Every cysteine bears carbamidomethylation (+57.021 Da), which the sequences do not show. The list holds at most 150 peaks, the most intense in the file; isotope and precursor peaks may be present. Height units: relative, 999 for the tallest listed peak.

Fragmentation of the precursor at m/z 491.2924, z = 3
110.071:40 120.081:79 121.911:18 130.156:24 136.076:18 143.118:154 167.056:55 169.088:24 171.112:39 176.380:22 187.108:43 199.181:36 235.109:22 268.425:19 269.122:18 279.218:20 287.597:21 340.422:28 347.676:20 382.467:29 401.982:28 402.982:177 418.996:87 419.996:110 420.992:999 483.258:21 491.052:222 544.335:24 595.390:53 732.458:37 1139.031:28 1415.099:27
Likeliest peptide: GIDVLIEHPLLPR
Confidence in the match: fairly high
Monoisotopic mass: 1470.8558 Da; Precursor error: -0.3 ppm; Intensity explained: 14%; Backbone bonds with an ion: 4 of 12; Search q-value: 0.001
Annotation:
110.071,imm. H
143.118,a2
171.112,b2
544.335,y9++
595.390,y5
732.458,y6

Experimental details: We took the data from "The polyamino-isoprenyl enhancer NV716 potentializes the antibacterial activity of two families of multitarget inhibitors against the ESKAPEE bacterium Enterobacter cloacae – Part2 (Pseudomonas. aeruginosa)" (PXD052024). Biological source: Pseudomonas aeruginosa BWHPSA046. The sample: strain: PAO1; material: total cell lysate; extract: streptavidin enrichment of desthiobiotin-clicked proteins. Cleavage enzyme: trypsin. Analysis was carried out on Q Exactive Plus. Fragment m/z values are singly charged equivalents where a charge could be assigned, and as recorded otherwise.